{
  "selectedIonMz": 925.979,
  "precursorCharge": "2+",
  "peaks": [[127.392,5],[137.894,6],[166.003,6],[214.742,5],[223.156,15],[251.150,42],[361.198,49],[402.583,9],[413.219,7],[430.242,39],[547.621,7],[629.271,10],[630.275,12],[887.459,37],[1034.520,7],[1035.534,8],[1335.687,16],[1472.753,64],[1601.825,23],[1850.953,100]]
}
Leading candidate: HLQHSTLFGLASEPSAR (90%)
Mods: none; Molecular formula: C81H127N25O25; Monoisotopic mass: 1849.9435 Da; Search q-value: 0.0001; Observed mass: 1849.943 Da
Interpreted peaks:
m/z 1850.953: p
m/z 1472.753: y14
m/z 361.198: b3-H2O
m/z 251.150: b2
m/z 430.242: y4
m/z 887.459: y9
m/z 1335.687: y13
m/z 223.156: a2
m/z 413.219: y4-NH3
m/z 1034.520: y10

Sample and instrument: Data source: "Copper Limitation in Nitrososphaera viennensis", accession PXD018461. The sample material stems from Nitrososphaera viennensis EN76. Recorded for this sample: strain: EN76; material: cells; treatment: copper limitation (TETA chelator); time: 13 days; extract: TRIzol protein extract. Digestion: trypsin. Spectrometer: Q Exactive Plus. Fragments with a clear isotope pattern were recalculated as singly charged ions.